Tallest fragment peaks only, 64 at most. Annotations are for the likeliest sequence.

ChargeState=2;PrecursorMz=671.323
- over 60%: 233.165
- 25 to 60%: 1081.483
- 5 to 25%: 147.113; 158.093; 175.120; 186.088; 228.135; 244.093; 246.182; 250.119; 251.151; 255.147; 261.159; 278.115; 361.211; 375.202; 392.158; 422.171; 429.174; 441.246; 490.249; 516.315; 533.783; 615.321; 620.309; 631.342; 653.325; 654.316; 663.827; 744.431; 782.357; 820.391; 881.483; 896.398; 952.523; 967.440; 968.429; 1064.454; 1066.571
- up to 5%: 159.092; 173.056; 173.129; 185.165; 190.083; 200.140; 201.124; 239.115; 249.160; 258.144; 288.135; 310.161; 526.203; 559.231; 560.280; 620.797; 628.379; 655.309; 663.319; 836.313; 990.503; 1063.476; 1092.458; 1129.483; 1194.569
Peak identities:
147.113  y1+
246.182  y2+
361.211  y3+
490.249  y4+
653.325  y5+
782.357  y6+
896.398  y7+
967.440  y8+
1081.483  y9+
1194.569  y10+
261.159  b2+
375.202  b3+
560.280  b5+
1063.476  y9-H2O+
1064.454  y9-NH3+
233.165  a2+
158.093  internal NA-CO
186.088  internal NA
200.140  internal IN-CO
228.135  internal IN
244.093  internal NE
429.174  internal NANE
Candidate sequences:
- FINANEYEDVK [near certain, 99%]
Modified residues: none
Formula: C60H88N14O21
Bonds covered: 10 of 10

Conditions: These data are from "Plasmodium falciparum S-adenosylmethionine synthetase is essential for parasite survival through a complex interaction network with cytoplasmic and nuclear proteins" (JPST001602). The sample: organism: Plasmodium falciparum; strain: NF54; extract: streptavidin pull-down of biotinylated proteins; method: nanoLC-MS/MS Orbitrap Exploris 480 DDA positive mode. Proteins were subjected to digestion with trypsin. MS/MS fragmentation: HCD.